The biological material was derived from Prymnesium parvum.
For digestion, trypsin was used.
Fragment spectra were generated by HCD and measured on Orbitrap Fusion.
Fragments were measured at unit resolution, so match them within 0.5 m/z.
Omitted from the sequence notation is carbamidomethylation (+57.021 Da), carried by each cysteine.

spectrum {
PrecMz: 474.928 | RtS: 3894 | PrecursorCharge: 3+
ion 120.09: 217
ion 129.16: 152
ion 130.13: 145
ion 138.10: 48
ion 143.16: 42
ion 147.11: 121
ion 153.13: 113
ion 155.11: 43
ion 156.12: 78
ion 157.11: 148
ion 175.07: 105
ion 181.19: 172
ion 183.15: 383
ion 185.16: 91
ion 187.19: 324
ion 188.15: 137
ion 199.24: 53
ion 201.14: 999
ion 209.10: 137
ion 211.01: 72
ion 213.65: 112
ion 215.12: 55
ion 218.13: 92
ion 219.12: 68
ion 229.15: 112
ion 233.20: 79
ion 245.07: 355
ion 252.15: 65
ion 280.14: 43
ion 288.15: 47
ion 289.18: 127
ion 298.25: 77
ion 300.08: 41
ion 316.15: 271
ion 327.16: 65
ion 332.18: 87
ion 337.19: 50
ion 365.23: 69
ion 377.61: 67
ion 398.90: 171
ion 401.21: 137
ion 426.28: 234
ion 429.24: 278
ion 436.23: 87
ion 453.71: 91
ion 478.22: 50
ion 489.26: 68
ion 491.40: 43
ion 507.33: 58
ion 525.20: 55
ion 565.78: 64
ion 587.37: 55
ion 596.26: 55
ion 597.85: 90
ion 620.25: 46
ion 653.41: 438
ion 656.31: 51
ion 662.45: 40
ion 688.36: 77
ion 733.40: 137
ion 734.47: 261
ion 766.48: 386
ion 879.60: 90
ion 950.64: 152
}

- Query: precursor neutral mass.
  1421.762 Da, i.e. (m/z − 1.00728) × 3.

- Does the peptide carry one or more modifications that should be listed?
  Yes. The peptide carries the following: oxidation on M4.

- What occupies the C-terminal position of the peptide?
  K = lysine.

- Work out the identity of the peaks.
  147.11 y1+
218.13 y2+
289.18 y3+
426.28 y4+
213.65 y4++
596.26 y6+
653.41 y7+
327.16 y7++
766.48 y8+
879.60 y9+
950.64 y10+
597.85 y12++
229.15 b2+
129.16 y1-H2O+
201.14 a2+
298.25 a3+

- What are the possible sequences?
  EVPM(+15.99)AILGGIHAAK, 98%

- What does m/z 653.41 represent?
  The ion y7+ accounts for m/z 653.41: the last 7 residues (GGIHAAK), charge 1+.